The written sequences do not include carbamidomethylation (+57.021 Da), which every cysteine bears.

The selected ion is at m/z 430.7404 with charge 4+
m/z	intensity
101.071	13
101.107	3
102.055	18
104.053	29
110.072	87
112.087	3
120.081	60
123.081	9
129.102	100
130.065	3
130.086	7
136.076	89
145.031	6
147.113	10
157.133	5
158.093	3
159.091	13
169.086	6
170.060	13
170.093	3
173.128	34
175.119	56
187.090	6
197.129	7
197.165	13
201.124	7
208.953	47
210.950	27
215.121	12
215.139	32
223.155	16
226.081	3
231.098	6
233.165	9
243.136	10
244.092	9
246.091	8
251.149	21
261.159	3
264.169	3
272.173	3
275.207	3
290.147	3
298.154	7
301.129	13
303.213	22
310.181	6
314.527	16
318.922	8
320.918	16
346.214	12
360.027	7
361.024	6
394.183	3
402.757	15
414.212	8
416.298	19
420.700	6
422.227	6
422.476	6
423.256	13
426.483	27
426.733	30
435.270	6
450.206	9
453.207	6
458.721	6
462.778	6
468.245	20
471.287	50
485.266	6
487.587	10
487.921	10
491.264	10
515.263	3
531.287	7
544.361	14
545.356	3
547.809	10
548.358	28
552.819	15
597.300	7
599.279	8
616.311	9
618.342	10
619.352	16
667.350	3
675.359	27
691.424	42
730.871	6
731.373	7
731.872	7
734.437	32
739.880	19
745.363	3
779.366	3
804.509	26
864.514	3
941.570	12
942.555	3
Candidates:
  KLENMYHLFQLKR: 99%
Mods: none
Elemental formula: C79H126N22O19S
Explained intensity: 60%
Bonds covered: 12 of 12
Protein: Spectrin beta chain, erythrocytic (SPTB, P11277)
Position in protein: 1685-1697
Species: Homo sapiens
Precursor neutral mass: 1718.932 Da
Residues the ladder does not order: none
Assigned peaks:
101.071 imm Q
101.107 a1
102.055 imm E
104.053 imm M
110.072 imm H
112.087 imm R-NH3
120.081 imm F
136.076 imm Y
158.093 y1-NH3
175.119 y1
223.155 int(HL-CO)
226.081 int(EN-H2O)
233.165 int(LF-CO)
243.136 b4^2
244.092 int(EN)
246.091 int(NM)
251.149 int(HL)
261.159 int(LF)
264.169 y4-NH3^2
301.129 int(YH)
303.213 y2
314.527 y7^3
346.214 y5^2
402.757 y6^2
414.212 int(YHL)
416.298 y3
426.483 prec-NH3^4
426.733 prec-NH3^4 M+1
450.206 b7-NH3^2
458.721 b7^2
462.778 y7-NH3^2
468.245 b4-NH3
471.287 y7^2
485.266 b4
515.263 b8^2
531.287 y12^3
544.361 y4
552.819 y8^2
599.279 b5-NH3
616.311 b5
618.342 y9^2
675.359 y10^2
691.424 y5
730.871 y11-H2O^2
731.373 y11-NH3^2
731.872 y11-NH3^2 M+1
739.880 y11^2
779.366 b6
804.509 y6
941.570 y7

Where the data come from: Sample: Homo sapiens. Sample conditions: strain: primary erythroid progenitor (CFU-E) cells; material: whole cell lysate; clinical group: healthy donor; treatment: unstimulated, growth factor deprived; method: label-free LC-MS/MS, Q Exactive. Protein digestion was performed with trypsin. Ions fragmented via HCD.